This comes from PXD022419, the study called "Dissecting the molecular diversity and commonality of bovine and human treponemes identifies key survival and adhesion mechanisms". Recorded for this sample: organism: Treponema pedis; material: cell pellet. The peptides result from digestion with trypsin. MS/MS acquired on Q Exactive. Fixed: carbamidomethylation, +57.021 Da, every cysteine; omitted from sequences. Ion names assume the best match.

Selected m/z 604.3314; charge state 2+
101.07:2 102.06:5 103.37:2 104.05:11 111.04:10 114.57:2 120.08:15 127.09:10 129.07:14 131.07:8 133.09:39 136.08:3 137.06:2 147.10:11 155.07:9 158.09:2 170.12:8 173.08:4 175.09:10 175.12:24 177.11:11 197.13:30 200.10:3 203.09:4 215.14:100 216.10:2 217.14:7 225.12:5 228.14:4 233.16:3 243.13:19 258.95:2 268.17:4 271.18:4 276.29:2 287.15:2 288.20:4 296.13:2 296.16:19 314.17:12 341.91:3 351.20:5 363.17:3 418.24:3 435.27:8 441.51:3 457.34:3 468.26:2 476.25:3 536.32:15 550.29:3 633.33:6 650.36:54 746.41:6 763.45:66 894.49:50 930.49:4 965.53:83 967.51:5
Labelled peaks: y1 at 175.12, y2 at 288.20, y3 at 435.27, y4 at 536.32, y5 at 650.36, y6 at 763.45, y7 at 894.49, y8 at 965.53, b2 at 243.13, b3 at 314.17, y1-NH3 at 158.09, y2-NH3 at 271.18, y3-NH3 at 418.24, y5-NH3 at 633.33, y6-NH3 at 746.41, b2-H2O at 225.12, b3-H2O at 296.16, a1 at 102.06, a2 at 215.14, int(AM-CO) at 175.09, int(AM) at 203.09, int(NT) at 216.10, int(LN) at 228.14, int(NTF) at 363.17, imm(M) at 104.05, imm(F) at 120.08
Rank 1: EIAMLNTFIR (99%)
Mods: none; Formula: C54H90N14O15S; Source protein: Large ribosomal subunit protein uL29 (rpmC, S6A262); Residues: 50-59; Residues the ladder does not order: E1-I2